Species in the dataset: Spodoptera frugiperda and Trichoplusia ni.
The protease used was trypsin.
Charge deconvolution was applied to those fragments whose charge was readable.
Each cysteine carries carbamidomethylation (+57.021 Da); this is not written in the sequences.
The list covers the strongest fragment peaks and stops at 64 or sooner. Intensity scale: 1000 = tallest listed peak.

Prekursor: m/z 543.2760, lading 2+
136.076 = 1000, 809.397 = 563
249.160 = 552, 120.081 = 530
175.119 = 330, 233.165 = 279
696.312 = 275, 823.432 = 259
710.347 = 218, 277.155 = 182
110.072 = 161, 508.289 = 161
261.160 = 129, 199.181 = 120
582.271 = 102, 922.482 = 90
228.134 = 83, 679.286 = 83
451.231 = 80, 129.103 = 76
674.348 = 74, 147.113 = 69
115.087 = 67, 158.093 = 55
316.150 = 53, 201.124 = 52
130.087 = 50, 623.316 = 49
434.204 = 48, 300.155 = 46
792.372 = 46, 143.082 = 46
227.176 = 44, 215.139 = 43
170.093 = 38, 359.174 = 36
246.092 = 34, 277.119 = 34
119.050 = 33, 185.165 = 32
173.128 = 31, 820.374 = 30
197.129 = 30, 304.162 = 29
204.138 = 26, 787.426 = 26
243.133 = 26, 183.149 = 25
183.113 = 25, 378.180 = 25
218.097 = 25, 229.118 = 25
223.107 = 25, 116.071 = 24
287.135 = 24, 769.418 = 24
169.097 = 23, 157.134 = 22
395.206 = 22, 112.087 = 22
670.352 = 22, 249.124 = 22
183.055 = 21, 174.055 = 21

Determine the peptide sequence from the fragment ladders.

The precursor, m/z 543.2760 with charge state 2+, has neutral mass 1084.537 Da.

Stepping through the y ions from the C-terminus, beginning from water plus a proton (19.018):
y1 175.119: +156.101 = R
y2 304.162: +129.043 = E
y3 451.231: +147.069 = F
y4 582.271: +131.040 = M
y5 696.312: +114.041 = N
y6 809.397: +113.085 = L/I
y7 922.482: +113.085 = L/I
Difference between MH+ and the last y ion: 163.06 = Y

Assigned peptide YLLNMFER, theoretical mass 1084.538 Da. Telling L from I takes more than these masses.

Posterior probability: 0.99
What each peak is: 112.087 -> imm. R-NH3 | 120.081 -> imm. F | 136.076 -> imm. Y | 158.093 -> y1-NH3 | 175.119 -> y1 | 199.181 -> int(LL-CO) | 218.097 -> int(NM-CO) | 227.176 -> int(LL) | 228.134 -> int(LN) | 246.092 -> int(NM) | 249.124 -> int(FE-CO) | 249.160 -> a2 | 277.119 -> int(FE) | 277.155 -> b2 | 287.135 -> y2-NH3 | 304.162 -> y2 | 359.174 -> int(LNM) | 434.204 -> y3-NH3 | 451.231 -> y3 | 582.271 -> y4 | 679.286 -> y5-NH3 | 696.312 -> y5 | 792.372 -> y6-NH3 | 809.397 -> y6 | 922.482 -> y7